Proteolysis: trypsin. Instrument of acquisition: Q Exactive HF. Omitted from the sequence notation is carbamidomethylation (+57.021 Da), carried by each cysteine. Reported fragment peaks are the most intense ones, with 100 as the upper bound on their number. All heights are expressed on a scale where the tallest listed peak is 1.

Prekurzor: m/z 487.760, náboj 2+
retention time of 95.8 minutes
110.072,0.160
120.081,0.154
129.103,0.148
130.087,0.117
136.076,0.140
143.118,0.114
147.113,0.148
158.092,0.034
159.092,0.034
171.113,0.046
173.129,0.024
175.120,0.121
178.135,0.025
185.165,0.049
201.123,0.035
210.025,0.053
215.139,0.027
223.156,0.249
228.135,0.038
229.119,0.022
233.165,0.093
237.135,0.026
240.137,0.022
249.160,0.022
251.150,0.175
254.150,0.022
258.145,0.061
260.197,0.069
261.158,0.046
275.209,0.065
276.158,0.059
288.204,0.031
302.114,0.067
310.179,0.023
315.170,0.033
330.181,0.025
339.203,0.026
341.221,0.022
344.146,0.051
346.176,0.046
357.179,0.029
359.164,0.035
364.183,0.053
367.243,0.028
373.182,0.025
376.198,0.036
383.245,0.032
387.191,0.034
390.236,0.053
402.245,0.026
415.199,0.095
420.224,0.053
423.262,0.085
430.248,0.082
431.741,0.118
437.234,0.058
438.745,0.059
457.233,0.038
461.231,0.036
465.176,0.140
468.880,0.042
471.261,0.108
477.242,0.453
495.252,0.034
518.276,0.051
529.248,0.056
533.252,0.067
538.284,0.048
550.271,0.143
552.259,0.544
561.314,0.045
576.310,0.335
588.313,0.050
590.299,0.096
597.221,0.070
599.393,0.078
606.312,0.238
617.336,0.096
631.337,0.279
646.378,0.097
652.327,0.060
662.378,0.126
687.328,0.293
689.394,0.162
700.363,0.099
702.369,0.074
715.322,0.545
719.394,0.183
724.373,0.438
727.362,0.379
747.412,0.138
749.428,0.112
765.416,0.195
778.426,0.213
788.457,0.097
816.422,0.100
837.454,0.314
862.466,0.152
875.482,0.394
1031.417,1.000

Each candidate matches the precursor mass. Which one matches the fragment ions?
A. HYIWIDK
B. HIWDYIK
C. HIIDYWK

Option: B; peptide: HIWDYIK. Matches among the b and y ions: 3 for A, 10 for B and 5 for C.

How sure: firm
Fragment annotation: 110.072 (imm(H)) | 129.103 (y(1)-H2O) | 130.087 (y(1)-NH3) | 136.076 (imm(Y)) | 147.113 (y(1)) | 159.092 (imm(W)) | 223.156 (a(2)) | 251.150 (b(2)) | 260.197 (y(2)) | 415.199 (int IWD) | 423.262 (y(3)) | 437.234 (b(3)) | 465.176 (int WDY) | 538.284 (y(4)) | 552.259 (b(4)) | 687.328 (a(5)) | 715.322 (b(5)) | 724.373 (y(5)) | 837.454 (y(6))